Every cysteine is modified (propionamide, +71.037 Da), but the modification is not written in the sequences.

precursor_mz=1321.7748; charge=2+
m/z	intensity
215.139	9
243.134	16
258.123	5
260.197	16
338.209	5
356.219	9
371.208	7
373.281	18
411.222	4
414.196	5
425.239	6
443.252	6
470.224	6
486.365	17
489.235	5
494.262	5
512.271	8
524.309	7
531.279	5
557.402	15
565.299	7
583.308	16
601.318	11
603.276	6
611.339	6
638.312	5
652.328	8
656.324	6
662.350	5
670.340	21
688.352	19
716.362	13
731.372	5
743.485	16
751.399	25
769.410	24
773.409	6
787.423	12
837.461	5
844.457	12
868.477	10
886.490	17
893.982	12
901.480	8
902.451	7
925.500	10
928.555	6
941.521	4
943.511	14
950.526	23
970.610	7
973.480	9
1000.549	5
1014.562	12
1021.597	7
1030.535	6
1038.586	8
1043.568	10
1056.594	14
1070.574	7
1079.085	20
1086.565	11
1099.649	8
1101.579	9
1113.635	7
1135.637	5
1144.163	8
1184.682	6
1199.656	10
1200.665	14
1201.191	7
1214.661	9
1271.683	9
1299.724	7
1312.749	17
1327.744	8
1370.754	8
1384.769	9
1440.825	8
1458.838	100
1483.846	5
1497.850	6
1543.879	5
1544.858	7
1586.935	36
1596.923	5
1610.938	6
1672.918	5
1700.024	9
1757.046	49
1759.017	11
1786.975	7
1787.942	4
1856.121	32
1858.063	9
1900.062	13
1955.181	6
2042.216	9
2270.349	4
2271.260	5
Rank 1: EIISSASVVGLKPYVENIWALLLK
How sure: near certain, 99%
Theoretical neutral mass: 2641.5095 Da
Backbone bonds with an ion: 18 of 23
Protein match: Cullin-associated NEDD8-dissociated protein 1 (CAND1, Q86VP6)
Residues: 915-938
Organism: Homo sapiens
Observed mass: 2641.535 Da
Order not fixed by the main ion series: E1-I2, S5-A6, P13-V15, L23-K24
Fragment assignments: {"y2+": 260.197, "y3+": 373.281, "y4+": 486.365, "y5+": 557.402, "y6+": 743.485, "y8+": 970.610, "y9+": 1099.649, "y12+": 1458.838, "y13+": 1586.935, "y14+": 1700.024, "y15+": 1757.046, "y16+": 1856.121, "y16++": 928.555, "y17+": 1955.181, "y18+": 2042.216, "y18++": 1021.597, "y21++": 1144.163, "b2+": 243.134, "b3+": 356.219, "b4+": 443.252, "b6+": 601.318, "b7+": 688.352, "b8+": 787.423, "b9+": 886.490, "b10+": 943.511, "b11+": 1056.594, "b12+": 1184.682, "b15+": 1543.879, "b16+": 1672.918, "b17+": 1786.975, "b17++": 893.982, "b18+": 1900.062, "b18++": 950.526, "b19++": 1043.568, "b20++": 1079.085, "b21++": 1135.637, "y12-H2O+": 1440.825, "b3-H2O+": 338.209, "b4-H2O+": 425.239, "b5-H2O+": 512.271, "b6-H2O+": 583.308, "b7-H2O+": 670.340, "b8-H2O+": 769.410, "b9-H2O+": 868.477, "b10-H2O+": 925.500, "b11-H2O+": 1038.586, "b18-H2O++": 941.521, "b20-NH3++": 1070.574, "a2+": 215.139, "p-H2O++": 1312.749, "WA internal": 258.123, "IWA internal": 371.208, "PYVE internal": 489.235, "PYVEN internal": 603.276, "PYVENI internal": 716.362}

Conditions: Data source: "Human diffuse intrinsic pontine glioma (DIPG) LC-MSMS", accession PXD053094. Taxon: Homo sapiens. Sample conditions: material: anti-Flag immunoprecipitate from whole-cell lysate; extract: Flag affinity pull-down, SDS-PAGE gel bands. The proteins were cleaved with trypsin. How were the spectra acquired? On Q Exactive HF, using HCD.